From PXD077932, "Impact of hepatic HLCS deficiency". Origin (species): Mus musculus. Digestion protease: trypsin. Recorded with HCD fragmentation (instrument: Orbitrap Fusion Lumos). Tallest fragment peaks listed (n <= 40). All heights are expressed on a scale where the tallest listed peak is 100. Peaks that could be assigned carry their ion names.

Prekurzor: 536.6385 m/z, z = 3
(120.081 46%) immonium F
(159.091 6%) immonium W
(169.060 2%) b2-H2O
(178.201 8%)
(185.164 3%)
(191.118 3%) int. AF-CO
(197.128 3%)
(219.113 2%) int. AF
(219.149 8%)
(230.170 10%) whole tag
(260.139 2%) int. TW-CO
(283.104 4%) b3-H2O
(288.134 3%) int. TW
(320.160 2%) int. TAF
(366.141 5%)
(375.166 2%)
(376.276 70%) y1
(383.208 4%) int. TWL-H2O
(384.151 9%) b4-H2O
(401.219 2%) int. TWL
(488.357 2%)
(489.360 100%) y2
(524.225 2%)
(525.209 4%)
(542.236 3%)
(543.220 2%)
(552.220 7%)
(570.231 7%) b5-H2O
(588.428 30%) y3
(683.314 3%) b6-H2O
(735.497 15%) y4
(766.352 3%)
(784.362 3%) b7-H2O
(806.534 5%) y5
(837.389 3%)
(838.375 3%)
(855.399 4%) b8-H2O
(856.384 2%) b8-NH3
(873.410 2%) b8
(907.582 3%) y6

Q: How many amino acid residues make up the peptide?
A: Length: 12 residues.

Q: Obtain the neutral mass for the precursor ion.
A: 1606.894 Da, found by subtracting 1.00728 from the m/z and multiplying the difference by 3.

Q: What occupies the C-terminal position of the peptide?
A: Residue: lysine (K).

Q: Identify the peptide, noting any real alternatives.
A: EGNTWLTAFVLK[TMT6plex] (prob. 99%)

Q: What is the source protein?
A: Murinoglobulin-1 (Mug1, P28665), residues 1038 to 1049; number of other genes with the same peptide: 3.

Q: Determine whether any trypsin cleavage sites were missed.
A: Count: 0.